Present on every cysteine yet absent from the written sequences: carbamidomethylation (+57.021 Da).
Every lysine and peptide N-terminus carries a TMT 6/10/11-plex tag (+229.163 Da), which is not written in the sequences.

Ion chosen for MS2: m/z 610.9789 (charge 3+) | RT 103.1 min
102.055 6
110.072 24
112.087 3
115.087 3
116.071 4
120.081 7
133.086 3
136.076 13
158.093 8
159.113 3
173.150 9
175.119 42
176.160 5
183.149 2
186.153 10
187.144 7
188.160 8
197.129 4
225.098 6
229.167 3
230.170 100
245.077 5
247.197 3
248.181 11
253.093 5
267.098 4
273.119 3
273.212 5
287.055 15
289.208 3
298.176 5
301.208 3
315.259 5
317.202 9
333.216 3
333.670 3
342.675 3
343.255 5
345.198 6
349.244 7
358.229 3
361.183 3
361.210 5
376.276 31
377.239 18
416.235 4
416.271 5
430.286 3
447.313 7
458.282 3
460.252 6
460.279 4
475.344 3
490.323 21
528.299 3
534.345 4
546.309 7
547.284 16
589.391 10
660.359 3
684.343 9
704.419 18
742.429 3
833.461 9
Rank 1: FLVDEAGADHSVADR
Confidence in the match: 99%
Chemical formula: C76[13C]4H124N21[15N]O27 | Monoisotopic mass: 1829.9111 Da | Matched intensity: 56% | Backbone bonds with an ion: 10 of 14 | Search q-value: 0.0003 | Neutral mass: 1829.915 Da | Residues whose order the peaks leave open: A6-D9, A13-D14
Annotated peaks: imm. E at 102.055 | imm. H at 110.072 | imm. R-NH3 at 112.087 | imm. F at 120.081 | y1-NH3 at 158.093 | y1 at 175.119 | cleaved tag at 230.170 | y2-NH3 at 273.119 | y6-H2O++ at 333.670 | y6++ at 342.675 | a1 at 349.244 | y3 at 361.183 | b1 at 377.239 | y4 at 460.252 | b2 at 490.323 | y5 at 547.284 | b3 at 589.391 | y6 at 684.343 | b4 at 704.419 | b5 at 833.461

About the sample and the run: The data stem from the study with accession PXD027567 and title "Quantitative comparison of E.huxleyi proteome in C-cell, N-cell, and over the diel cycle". Source organism: Emiliania huxleyi. Quantitative TMT proteomics of whole-cell Emiliania huxleyi proteome over a 24 hour light/dark cycle, and comparing calcifying C-cells with non-calcifying N-cells. The design samples time points across the diel cycle. Digestion was done with trypsin. MS/MS on Q Exactive HF, fragmentation by HCD.